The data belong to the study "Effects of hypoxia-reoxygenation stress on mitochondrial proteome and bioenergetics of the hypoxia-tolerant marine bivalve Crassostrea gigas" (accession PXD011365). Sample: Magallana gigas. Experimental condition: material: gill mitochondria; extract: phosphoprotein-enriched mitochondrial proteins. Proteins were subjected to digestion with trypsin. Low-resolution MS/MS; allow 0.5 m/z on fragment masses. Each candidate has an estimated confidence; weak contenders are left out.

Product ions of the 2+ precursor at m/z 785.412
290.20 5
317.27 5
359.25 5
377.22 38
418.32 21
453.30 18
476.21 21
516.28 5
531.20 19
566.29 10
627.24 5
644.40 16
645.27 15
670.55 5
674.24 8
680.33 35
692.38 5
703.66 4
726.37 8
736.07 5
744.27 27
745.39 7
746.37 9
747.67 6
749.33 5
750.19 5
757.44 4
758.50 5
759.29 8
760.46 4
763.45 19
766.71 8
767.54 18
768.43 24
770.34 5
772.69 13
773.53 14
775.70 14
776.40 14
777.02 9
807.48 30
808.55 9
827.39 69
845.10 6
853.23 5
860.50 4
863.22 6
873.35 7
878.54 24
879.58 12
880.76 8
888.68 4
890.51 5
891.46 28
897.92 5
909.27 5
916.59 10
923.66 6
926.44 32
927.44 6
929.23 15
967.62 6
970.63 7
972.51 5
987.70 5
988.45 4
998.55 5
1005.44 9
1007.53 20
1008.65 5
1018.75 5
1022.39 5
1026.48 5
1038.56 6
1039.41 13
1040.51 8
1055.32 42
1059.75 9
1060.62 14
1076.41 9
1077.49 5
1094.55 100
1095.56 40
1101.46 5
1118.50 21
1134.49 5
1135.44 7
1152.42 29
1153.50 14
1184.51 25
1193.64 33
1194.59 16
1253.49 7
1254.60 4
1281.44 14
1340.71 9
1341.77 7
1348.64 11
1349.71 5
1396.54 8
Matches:
1. NDFVSEAYLLTLGK	near certain
Mods: none | Chemical formula: C72H112N16O23 | Theoretical neutral mass: 1568.8086 Da | Explained intensity: 48% | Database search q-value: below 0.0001 | Neutral mass: 1568.809 Da
Peaks accounted for: [(317.27, "y3"), (359.25, "b3-H2O"), (377.22, "b3"), (418.32, "y4"), (476.21, "b4"), (531.20, "y5"), (644.40, "y6"), (674.24, "b6-H2O"), (692.38, "b6"), (746.37, "b7-NH3"), (763.45, "b7"), (776.40, "prec-H2O++"), (807.48, "y7"), (808.55, "y7 13C"), (860.50, "y8-H2O"), (878.54, "y8"), (879.58, "y8 13C"), (909.27, "b8-NH3"), (926.44, "b8"), (927.44, "b8 13C"), (1007.53, "y9"), (1008.65, "y9 13C"), (1022.39, "b9-NH3"), (1039.41, "b9"), (1040.51, "b9 13C"), (1094.55, "y10"), (1095.56, "y10 13C"), (1134.49, "b10-H2O"), (1135.44, "b10-NH3"), (1152.42, "b10"), (1153.50, "b10 13C"), (1193.64, "y11"), (1194.59, "y11 13C"), (1253.49, "b11"), (1254.60, "b11 13C"), (1340.71, "y12"), (1341.77, "y12 13C"), (1348.64, "b12-H2O")]